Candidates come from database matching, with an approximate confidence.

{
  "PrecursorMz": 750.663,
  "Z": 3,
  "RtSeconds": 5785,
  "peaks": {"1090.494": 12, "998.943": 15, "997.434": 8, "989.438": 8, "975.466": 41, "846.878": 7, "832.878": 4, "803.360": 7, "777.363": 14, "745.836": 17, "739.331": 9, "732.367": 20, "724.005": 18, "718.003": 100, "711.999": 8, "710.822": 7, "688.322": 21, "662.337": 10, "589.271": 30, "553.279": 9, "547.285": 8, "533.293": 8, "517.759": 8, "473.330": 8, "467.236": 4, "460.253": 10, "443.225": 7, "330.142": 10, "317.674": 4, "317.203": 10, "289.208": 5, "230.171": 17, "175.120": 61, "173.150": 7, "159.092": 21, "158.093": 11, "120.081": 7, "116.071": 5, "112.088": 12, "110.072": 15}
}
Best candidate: [+229.1629]-SFS[+79.9663]EDREDGWGQSLGDR, medium, 80%; alternatively [+229.1629]-S[+79.9663]FSEDREDGWGQSLGDR, very low, 15%
Protein: Microtubule-associated serine/threonine-protein kinase 3 (Mast3, Q3U214)
Position in protein: 748-764
Observed mass: 2248.967 Da
Ion assignments, taking the likeliest candidate:
mz,ion
112.088,R-NH3 immonium
120.081,F immonium
158.093,y1-NH3+
159.092,W immonium
175.120,y1+
230.171,whole tag
289.208,a1+
317.203,b1+
330.142,y3-NH3+
443.225,y4-NH3+
460.253,y4+
467.236,b6-H3PO4++
533.293,b3-H3PO4+
547.285,y5+
589.271,b8-H3PO4++
662.337,b4-H3PO4+
688.322,y12++
710.822,b10-H3PO4++
718.003,precursor-H3PO4+++
732.367,y7+
739.331,b11-H3PO4++
745.836,y13++
777.363,b5-H3PO4+
803.360,b12-H3PO4++
846.878,b13-H3PO4++
975.466,y9+
989.438,b16-H3PO4++
1090.494,y10+

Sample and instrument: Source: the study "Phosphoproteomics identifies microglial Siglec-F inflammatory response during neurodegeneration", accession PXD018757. The sample comes from Mus musculus. Peptides were produced with trypsin as the protease. Fragment ions were generated by HCD.